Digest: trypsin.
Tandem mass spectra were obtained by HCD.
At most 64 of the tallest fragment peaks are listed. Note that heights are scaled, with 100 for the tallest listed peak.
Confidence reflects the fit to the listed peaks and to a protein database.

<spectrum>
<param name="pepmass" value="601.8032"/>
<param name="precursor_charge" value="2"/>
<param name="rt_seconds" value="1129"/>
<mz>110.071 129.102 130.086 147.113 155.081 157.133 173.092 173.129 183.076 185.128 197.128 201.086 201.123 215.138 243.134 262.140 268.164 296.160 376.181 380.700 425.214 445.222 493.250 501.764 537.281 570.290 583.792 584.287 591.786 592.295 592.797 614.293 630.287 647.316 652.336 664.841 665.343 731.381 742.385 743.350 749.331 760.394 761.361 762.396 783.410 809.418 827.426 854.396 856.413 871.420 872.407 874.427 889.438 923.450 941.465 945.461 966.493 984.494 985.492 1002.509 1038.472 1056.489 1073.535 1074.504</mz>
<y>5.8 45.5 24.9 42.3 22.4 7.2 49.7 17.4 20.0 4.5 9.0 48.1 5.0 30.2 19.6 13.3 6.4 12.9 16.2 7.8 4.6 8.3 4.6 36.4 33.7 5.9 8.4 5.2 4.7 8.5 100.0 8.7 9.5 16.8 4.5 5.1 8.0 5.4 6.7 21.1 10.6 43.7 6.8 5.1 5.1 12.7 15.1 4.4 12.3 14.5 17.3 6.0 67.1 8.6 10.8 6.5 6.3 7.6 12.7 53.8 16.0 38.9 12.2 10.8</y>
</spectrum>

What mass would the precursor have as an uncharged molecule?
The value is 1201.592 Da, the product of (m/z − 1.00728) and 2.

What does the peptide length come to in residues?
Peptide length = 10 residues.

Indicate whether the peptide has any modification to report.
Negative.

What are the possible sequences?
EALELRDNDK - 99%

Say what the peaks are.
129.102 -> y1-H2O; 130.086 -> y1-NH3; 147.113 -> y1; 157.133 -> int AL-CO; 173.092 -> a2; 183.076 -> b2-H2O; 185.128 -> int AL; 201.086 -> b2; 215.138 -> int LE-CO; 243.134 -> int LE; 262.140 -> y2; 296.160 -> b3-H2O; 376.181 -> y3; 380.700 -> y6++; 445.222 -> y7++; 493.250 -> y8-NH3++; 501.764 -> y8++; 537.281 -> y9++; 592.797 -> parent-H2O++; 630.287 -> y5-NH3; 647.316 -> y5; 742.385 -> y6-H2O; 760.394 -> y6; 809.418 -> b7-H2O; 827.426 -> b7; 871.420 -> y7-H2O; 872.407 -> y7-NH3; 889.438 -> y7; 923.450 -> b8-H2O; 941.465 -> b8; 985.492 -> y8-NH3; 1002.509 -> y8; 1038.472 -> b9-H2O; 1056.489 -> b9

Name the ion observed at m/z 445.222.
m/z 445.222 = y7++; the last 7 residues (ELRDNDK), charge 2+.

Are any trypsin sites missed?
The enzyme failed to cut after R6, giving a count of 1.

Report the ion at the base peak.
m/z 592.797 is identified as parent-H2O++, representing the whole peptide after loss of water.

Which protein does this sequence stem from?
Alpha-enolase (ENO1, P06733, Homo sapiens), residues 45 to 54 (shared; other genes: 2).